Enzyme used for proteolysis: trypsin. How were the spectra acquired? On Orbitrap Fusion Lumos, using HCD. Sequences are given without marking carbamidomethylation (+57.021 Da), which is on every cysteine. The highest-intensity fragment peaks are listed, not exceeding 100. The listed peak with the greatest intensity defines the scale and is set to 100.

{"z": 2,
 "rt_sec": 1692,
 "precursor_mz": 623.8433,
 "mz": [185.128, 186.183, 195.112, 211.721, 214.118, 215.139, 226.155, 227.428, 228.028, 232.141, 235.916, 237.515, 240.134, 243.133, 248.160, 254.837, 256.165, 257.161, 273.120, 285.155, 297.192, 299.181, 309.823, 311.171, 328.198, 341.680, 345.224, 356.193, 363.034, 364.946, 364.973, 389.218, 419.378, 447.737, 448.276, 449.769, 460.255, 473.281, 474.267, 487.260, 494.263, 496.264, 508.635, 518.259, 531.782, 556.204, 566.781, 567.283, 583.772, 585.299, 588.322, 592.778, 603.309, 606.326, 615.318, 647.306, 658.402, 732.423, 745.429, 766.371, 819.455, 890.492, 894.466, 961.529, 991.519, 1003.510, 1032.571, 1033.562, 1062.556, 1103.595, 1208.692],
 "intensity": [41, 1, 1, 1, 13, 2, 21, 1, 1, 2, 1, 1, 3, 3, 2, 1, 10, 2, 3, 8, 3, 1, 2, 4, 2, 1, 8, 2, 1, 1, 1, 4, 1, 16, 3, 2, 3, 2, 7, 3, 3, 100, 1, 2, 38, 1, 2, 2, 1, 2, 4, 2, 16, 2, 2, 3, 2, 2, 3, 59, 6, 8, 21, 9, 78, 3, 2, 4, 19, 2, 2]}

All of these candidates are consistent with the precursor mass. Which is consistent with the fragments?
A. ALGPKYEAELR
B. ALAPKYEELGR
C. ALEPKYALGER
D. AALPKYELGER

B (ALAPKYEELGR).

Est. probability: 99%
Annotation: 496.264 is y8++, 991.519 is y8+, 766.371 is y6+, 185.128 is b2+, 531.782 is y9++, 226.155 is internal PK, 894.466 is y7+, 1062.556 is y9+, 447.737 is y7++, 603.309 is y5+, 256.165 is b3+, 345.224 is y3+, 474.267 is y4+, 588.322 is y10++, 389.218 is internal PKY, 297.192 is internal APK, 243.133 is internal EL, 487.260 is y8-H2O++, 460.255 is internal APKY, 647.306 is internal PKYEE, 215.139 is internal EL-CO, 328.198 is y3-NH3+, 232.141 is y2+, 518.259 is internal PKYE, 585.299 is y5-H2O+
Further peaks fit a co-eluting peptide: AAAAAASNAVSITK [z=2] - 214.118 is b3+, 248.160 is y2+, 285.155 is b4+, 356.193 is b5+, 448.276 is y4+, 732.423 is y7+, 819.455 is y8+, 890.492 is y9+, 961.529 is y10+, 1032.571 is y11+